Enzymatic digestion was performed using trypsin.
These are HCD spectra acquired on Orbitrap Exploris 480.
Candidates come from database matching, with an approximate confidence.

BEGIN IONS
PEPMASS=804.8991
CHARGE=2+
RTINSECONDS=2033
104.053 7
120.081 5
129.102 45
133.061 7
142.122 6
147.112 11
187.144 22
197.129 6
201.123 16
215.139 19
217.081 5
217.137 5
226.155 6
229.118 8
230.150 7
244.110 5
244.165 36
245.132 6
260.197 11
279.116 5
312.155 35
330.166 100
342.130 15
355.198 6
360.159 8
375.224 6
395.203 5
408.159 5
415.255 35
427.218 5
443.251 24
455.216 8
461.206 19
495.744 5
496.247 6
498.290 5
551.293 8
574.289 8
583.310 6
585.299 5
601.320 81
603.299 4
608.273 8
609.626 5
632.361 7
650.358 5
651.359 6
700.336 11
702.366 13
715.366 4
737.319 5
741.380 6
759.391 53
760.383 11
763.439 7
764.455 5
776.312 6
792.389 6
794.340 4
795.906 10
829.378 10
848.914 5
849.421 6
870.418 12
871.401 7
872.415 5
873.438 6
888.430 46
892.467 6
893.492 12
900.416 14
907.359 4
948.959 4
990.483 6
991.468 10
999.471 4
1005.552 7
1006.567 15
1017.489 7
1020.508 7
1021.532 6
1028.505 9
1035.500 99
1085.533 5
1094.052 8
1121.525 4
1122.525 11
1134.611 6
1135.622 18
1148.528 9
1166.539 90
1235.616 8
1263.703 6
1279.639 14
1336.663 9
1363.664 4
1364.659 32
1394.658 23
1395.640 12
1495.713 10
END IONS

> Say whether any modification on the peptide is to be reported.
No reportable modification.

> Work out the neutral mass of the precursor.
It is 1607.784 Da, since (m/z − 1.00728) × 2 gives that value.

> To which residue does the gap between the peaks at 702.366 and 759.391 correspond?
Gap: 57.025 | Match: glycine (G) | Residue mass: 57.021

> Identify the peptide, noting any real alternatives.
{"ITDIMFEGTPEDLK": "secure"}

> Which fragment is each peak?
147.112 (y1), 260.197 (y2), 375.224 (y3), 601.320 (y5), 702.366 (y6), 759.391 (y7), 888.430 (y8), 1035.500 (y9), 1166.539 (y10), 1279.639 (y11), 1394.658 (y12), 1495.713 (y13), 215.139 (b2), 330.166 (b3), 443.251 (b4), 574.289 (b5), 129.102 (y1-H2O), 583.310 (y5-H2O), 741.380 (y7-H2O), 870.418 (y8-H2O), 871.401 (y8-NH3), 1017.489 (y9-H2O), 1148.528 (y10-H2O), 197.129 (b2-H2O), 312.155 (b3-H2O), 187.144 (a2), 415.255 (a4), 201.123 (internal DI-CO), 217.081 (internal TD), 217.137 (internal IM-CO), 229.118 (internal DI), 245.132 (internal IM), 279.116 (internal MF), 342.130 (internal PED), 360.159 (internal DIM), 408.159 (internal MFE), 455.216 (internal PEDL), 461.206 (internal TDIM), 104.053 (imm(M)), 120.081 (imm(F))
Apparently also in the isolation window: GWTKELELVGVGYR/2 at m/z 803.94, with 244.110 (b2), 395.203 (y3), 551.293 (y5), 650.358 (y6), 1134.611 (y10)